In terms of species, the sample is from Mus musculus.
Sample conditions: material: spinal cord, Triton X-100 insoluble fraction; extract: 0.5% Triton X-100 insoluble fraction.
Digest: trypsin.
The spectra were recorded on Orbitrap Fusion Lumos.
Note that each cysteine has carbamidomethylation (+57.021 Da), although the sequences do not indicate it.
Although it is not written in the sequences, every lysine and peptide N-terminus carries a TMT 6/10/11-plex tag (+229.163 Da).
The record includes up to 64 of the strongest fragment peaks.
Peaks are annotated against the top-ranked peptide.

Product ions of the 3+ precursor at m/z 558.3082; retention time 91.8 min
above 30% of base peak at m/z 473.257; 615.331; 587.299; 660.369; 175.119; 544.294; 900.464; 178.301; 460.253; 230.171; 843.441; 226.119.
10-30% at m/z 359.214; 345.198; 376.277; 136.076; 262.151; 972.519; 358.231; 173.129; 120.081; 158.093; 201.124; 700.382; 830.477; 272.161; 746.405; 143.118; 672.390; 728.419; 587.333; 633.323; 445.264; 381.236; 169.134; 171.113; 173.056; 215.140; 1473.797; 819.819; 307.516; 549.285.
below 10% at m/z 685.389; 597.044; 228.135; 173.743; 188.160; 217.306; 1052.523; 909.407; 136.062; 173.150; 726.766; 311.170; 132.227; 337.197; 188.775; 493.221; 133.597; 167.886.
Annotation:
- y1 +R, 175.12
- y4 +AVD, 460.25
- y6 +TV, 660.37
- y8 +GI, 830.48
- b1 +Q, 358.23
- b2 +D, 473.26
- b3 +A, 544.29
- b4 +A, 615.33
- b5 +L, 728.42
- b6 +D, 843.44
- b7 +G, 900.46
- y1-NH3, 158.09
- a2, 445.26
- a4, 587.33
- int. GI-CO, 143.12
- int. GI, 171.11
- int. DG, 173.06
- int. TV-CO, 173.13
- int. TV, 201.12
- int. IT, 215.14
- int. GIT, 272.16
- tag ion, 230.17
Proposed peptides:
1. QDAALDGITVAVDR - very high
Calculated mass: 1671.8995 Da
Share of listed intensity explained: 56%
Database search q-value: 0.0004
From protein: Synaptosomal-associated protein 47 (Snap47, Q8R570)
Residues: 384-397
Protein's organism: Mus musculus
Order not fixed by the main ion series: T9-V10, A11-D13
Likely co-fragmented peptide: DQNLPQILEESR (3+), giving y2 262.15, b3 587.30, y5 633.32, b4 700.38, y6 746.41